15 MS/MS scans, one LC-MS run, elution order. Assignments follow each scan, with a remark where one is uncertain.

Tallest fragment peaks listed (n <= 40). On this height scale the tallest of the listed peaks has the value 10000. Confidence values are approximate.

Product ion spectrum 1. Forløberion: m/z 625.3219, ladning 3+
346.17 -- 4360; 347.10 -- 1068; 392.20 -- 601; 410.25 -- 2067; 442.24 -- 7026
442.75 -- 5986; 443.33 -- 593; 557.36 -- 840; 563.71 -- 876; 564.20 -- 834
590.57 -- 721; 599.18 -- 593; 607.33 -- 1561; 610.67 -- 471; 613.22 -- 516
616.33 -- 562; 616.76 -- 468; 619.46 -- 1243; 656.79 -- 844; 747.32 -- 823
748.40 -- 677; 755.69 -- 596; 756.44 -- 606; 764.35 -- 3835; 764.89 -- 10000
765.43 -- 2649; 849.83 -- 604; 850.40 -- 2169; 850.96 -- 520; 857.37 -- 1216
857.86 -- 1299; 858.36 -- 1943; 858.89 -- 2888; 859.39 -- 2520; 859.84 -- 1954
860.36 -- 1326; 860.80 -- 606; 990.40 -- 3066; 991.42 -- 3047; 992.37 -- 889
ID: unassigned

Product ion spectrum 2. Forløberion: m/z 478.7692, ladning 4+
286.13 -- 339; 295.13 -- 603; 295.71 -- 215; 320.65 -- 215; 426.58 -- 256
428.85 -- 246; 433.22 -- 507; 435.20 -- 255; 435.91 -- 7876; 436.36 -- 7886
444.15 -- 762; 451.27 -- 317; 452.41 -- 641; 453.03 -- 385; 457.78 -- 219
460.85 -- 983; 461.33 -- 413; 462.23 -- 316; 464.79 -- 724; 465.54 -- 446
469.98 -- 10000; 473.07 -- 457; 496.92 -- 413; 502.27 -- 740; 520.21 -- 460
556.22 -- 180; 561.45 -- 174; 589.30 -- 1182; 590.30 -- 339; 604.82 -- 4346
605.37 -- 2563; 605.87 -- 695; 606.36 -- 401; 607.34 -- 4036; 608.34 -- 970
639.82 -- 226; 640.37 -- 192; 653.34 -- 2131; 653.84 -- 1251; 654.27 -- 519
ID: [TMTpro]-GASSPPELHSGHK[TMTpro], probability 95%
Fragment matches: 436.36 is y9^3 | 604.82 is y8^2 | 607.34 is b4 | 653.34 is y9^2 | 589.30 is b4-H2O | 608.34 is b4 isotope | 502.27 is b3-H2O | 520.21 is b3 | 590.30 is b4-H2O isotope | 451.27 is y1

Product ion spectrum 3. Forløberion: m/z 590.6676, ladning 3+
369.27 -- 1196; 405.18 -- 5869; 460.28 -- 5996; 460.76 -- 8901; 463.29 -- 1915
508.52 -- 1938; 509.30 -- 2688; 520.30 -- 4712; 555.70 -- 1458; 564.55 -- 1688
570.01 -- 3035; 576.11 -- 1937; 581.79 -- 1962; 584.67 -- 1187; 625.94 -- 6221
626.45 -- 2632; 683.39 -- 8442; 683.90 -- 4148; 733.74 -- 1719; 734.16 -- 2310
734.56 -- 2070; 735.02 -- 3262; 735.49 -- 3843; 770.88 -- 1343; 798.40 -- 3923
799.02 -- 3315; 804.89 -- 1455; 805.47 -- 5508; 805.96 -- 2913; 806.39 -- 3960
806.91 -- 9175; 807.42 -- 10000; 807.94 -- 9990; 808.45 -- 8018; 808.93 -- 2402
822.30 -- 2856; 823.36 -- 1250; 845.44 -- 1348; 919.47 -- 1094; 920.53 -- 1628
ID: [TMTpro]-K[TMTpro]TSPIDDTER, probability 85%
Fragment matches: 683.39 is b7^2 | 625.94 is b6^2 | 405.18 is y3 | 520.30 is y4 | 798.40 is b9^2 | 734.16 is b8^2 | 463.29 is b3^2 | 845.44 is y7 | 369.27 is b1^2 | 584.67 is p-H2O^3

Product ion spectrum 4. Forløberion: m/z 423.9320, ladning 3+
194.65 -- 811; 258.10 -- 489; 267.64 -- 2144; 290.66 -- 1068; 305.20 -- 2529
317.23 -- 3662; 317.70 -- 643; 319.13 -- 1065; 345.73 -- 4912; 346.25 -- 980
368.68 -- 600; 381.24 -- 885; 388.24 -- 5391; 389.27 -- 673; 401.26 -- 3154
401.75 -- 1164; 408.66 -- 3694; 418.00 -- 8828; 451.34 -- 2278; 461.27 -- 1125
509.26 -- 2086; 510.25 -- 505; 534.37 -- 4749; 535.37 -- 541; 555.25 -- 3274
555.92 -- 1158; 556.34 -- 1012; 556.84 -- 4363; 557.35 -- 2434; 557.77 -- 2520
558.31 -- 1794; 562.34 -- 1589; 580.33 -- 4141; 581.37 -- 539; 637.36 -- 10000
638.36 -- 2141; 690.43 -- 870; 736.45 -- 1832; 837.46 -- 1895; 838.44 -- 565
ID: not identified

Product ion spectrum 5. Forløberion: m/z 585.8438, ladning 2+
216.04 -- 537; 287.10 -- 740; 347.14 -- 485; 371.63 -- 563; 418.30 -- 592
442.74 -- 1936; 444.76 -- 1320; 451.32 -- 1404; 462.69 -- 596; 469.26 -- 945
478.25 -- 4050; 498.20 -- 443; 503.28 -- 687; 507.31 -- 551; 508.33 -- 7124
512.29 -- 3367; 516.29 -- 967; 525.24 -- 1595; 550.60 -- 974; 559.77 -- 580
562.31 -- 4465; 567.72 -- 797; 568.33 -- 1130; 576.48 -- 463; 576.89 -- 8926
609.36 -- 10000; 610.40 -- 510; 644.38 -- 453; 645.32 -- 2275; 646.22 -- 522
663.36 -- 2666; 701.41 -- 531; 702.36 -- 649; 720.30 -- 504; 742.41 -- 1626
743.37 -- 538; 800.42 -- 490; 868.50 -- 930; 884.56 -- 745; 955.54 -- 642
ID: no peptide assigned

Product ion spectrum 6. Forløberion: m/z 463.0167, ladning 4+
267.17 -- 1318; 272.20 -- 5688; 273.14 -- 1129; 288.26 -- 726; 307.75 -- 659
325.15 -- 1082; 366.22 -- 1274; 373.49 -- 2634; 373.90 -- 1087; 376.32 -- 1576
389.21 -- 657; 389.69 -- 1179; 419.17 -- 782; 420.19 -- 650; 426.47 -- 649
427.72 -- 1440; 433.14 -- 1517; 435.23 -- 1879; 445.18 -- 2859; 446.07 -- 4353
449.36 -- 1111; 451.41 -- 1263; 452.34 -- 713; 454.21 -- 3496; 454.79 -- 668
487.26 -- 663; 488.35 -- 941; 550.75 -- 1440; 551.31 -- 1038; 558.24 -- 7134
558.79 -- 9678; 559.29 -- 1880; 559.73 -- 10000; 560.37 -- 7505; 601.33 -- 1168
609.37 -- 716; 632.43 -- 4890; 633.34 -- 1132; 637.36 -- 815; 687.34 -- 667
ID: [TMTpro]-ITLVPDHHVC[Carbamidomethyl]VVR, probability 35%
Fragment matches: 559.73 is y9^2 | 632.43 is y5 | 454.21 is y7^2 | 373.49 is y3 | 267.17 is y4^2 | 633.34 is y5 isotope | 373.90 is y9^3

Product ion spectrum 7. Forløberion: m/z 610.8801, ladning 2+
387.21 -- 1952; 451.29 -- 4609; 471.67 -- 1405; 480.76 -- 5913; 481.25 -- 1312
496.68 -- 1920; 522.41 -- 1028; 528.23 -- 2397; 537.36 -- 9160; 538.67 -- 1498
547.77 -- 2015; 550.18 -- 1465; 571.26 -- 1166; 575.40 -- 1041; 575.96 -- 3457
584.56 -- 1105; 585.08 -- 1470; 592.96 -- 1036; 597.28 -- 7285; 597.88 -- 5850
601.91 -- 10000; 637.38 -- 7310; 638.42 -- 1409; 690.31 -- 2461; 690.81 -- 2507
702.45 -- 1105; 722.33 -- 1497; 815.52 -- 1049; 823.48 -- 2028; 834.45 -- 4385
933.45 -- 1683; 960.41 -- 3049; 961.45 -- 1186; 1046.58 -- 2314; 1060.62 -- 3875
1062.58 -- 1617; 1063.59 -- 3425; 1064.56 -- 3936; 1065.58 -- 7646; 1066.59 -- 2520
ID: [TMTpro]-TLLSDVLR, probability 75%
Fragment matches: 601.91 is p-H2O^2 | 834.45 is b5 | 1046.58 is b7 | 387.21 is y3 | 933.45 is b6 | 571.26 is y5-H2O | 702.45 is y6 | 815.52 is y7

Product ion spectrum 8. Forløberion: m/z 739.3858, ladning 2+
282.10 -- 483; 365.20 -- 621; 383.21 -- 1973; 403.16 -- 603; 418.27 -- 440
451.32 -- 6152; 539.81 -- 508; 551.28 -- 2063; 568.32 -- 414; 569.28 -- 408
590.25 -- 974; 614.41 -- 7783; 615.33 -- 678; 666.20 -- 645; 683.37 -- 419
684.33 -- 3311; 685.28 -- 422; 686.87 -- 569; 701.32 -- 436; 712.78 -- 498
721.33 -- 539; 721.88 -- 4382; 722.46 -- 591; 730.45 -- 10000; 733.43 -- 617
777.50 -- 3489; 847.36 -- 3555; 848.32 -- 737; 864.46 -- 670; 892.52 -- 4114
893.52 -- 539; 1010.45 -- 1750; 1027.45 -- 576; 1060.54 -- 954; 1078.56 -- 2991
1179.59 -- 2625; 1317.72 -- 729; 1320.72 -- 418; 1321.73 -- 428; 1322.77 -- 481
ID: none found

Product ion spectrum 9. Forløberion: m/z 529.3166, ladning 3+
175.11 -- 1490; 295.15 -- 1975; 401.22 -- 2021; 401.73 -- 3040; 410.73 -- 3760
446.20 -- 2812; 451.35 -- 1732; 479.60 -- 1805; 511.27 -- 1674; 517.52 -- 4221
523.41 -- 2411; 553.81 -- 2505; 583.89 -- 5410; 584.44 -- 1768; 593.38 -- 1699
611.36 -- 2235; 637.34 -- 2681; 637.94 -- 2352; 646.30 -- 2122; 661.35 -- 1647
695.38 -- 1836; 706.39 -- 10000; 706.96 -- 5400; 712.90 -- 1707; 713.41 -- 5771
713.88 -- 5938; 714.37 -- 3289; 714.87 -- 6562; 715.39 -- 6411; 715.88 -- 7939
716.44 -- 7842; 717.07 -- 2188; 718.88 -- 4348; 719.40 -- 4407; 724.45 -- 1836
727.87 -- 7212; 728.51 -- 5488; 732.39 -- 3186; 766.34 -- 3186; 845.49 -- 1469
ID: [TMTpro]-DGLAALLARPER, probability 90%
Fragment matches: 706.39 is b11^2 | 583.89 is y11^2 | 732.39 is b5 | 523.41 is p-H2O^3 | 611.36 is y5-NH3 | 401.22 is y3 | 724.45 is y6-NH3 | 479.60 is b7^2 | 593.38 is b9^2 | 661.35 is b4 | 175.11 is y1 | 845.49 is b6

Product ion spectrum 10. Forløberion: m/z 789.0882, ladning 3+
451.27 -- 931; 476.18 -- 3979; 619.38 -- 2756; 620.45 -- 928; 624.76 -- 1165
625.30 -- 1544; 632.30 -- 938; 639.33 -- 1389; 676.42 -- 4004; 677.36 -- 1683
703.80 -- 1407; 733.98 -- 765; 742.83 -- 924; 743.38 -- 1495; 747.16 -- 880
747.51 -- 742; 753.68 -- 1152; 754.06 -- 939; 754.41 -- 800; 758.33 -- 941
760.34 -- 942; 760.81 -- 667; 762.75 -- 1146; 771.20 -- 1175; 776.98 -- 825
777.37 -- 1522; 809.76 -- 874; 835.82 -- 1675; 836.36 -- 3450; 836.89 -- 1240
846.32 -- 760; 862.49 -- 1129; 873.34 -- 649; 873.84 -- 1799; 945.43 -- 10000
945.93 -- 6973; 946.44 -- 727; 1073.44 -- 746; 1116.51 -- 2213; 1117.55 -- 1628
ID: no reliable match

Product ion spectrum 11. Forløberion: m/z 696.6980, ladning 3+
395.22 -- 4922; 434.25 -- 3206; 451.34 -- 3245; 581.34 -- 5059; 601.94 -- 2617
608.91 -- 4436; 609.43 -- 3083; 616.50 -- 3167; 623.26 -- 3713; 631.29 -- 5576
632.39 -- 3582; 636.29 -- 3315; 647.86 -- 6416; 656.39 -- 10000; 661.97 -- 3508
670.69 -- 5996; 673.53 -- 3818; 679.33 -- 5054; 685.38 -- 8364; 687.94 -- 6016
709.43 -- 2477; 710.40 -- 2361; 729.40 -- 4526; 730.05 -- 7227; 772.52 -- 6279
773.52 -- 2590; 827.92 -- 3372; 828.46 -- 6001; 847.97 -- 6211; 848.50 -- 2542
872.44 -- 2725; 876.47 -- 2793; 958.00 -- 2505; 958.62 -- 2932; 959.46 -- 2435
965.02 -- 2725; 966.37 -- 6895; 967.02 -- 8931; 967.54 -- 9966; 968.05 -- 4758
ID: [TMTpro]-LVVGVDQNSYQWGYR, probability 90%
Fragment matches: 772.52 is b5 | 581.34 is y4 | 395.22 is y3 | 608.91 is b9^2 | 673.53 is b4 | 616.50 is b3 | 872.44 is y6 | 773.52 is b5 isotope | 709.43 is y5

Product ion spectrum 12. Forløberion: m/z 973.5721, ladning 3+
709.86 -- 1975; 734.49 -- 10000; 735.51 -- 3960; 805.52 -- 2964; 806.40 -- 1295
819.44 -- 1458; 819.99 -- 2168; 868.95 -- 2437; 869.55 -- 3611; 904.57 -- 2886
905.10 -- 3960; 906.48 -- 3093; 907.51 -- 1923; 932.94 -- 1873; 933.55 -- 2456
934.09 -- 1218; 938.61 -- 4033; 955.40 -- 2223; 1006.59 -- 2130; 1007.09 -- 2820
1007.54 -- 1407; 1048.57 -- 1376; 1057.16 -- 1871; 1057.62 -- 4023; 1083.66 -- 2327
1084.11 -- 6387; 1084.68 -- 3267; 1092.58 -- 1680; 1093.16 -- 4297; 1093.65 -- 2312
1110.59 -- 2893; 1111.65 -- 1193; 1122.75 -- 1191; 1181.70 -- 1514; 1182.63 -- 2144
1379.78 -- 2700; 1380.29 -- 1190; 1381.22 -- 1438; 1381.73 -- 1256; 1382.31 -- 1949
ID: unidentified

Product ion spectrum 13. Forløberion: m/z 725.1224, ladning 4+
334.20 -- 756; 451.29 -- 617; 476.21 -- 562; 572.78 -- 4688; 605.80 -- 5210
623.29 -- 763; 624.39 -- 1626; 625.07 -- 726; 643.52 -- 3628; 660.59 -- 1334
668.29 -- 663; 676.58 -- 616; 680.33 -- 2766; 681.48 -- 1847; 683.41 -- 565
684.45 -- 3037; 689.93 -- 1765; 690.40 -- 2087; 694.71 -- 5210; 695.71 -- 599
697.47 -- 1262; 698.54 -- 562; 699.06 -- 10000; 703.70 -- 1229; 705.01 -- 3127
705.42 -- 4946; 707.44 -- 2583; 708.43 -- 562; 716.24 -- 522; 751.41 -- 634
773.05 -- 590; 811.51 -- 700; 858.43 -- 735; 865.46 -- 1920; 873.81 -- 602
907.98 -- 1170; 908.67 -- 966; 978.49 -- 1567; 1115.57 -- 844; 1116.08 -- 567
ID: not identified

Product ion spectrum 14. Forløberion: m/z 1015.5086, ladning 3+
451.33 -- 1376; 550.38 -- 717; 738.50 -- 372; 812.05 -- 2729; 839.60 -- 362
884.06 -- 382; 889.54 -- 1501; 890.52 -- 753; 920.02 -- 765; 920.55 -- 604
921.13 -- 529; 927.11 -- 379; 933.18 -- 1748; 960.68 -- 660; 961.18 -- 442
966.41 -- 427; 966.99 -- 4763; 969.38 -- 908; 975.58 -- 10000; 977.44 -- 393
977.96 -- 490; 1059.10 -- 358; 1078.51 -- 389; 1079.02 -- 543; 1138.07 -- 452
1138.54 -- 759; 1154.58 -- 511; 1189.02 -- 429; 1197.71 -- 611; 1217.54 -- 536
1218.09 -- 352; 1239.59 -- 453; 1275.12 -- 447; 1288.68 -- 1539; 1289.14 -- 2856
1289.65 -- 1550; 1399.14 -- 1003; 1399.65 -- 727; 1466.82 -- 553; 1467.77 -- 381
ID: unassigned

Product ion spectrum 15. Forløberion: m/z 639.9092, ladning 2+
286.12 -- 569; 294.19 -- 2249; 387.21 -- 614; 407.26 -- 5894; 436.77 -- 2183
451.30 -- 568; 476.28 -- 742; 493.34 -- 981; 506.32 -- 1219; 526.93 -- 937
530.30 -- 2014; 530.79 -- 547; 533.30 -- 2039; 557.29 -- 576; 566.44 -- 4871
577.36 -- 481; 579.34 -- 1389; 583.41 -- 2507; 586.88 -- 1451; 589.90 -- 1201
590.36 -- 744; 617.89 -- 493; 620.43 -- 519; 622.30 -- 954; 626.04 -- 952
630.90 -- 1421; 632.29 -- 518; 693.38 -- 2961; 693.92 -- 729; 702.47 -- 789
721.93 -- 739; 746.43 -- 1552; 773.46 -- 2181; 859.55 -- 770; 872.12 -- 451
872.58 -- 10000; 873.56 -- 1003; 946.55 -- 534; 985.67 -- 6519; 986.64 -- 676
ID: unknown

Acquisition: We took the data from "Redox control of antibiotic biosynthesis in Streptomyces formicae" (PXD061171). organism=Streptomyces formicae. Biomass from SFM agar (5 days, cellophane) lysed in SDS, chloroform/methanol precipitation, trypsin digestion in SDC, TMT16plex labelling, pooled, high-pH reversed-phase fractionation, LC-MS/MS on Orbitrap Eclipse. Protease: trypsin. Fragmentation was carried out by CID, with Orbitrap Eclipse as the instrument. Fragment m/z values are accurate only to about 0.5.